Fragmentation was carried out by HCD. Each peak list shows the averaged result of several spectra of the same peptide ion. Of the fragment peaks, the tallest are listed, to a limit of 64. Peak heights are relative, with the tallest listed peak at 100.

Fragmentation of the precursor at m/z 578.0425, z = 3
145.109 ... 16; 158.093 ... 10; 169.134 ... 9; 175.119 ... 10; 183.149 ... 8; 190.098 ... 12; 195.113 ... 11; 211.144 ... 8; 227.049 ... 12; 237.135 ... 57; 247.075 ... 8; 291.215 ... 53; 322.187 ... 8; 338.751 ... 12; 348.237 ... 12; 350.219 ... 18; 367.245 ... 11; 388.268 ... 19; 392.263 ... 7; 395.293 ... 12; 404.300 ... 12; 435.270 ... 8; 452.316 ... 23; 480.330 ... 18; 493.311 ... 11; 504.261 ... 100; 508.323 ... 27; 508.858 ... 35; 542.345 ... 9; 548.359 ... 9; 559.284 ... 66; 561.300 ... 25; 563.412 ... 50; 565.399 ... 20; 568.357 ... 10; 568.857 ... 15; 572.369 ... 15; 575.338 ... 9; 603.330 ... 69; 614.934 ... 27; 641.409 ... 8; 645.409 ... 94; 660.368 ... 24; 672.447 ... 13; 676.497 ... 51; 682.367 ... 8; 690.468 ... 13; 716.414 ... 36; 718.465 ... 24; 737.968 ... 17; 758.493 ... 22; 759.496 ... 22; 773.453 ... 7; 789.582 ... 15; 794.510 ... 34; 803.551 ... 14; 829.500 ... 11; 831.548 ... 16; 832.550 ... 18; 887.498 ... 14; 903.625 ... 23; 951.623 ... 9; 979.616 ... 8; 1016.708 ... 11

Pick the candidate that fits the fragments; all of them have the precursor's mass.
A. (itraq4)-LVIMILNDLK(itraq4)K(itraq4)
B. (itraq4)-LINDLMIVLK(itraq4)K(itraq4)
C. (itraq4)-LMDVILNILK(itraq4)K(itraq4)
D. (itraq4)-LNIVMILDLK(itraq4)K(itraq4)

Candidate C: (itraq4)-LMDVILNILK(itraq4)K(itraq4).

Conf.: 99%
Assigned peaks: 504.261 is b3 | 603.330 is b4 | 291.215 is y1 | 676.497 is y3 | 563.412 is y2 | 716.414 is b5 | 508.858 is y6++ | 614.934 is y8++ | 452.316 is y5++ | 903.625 is y5 | 565.399 is y7++ | 737.968 is y10++ | 145.109 is cleaved tag | 789.582 is y4 | 572.369 is prec-NH3+++ | 672.447 is y9++ | 338.751 is y3++ | 395.293 is y4++ | 1016.708 is y6 | 829.500 is b6 | 575.338 is a4 | 247.075 is MD internal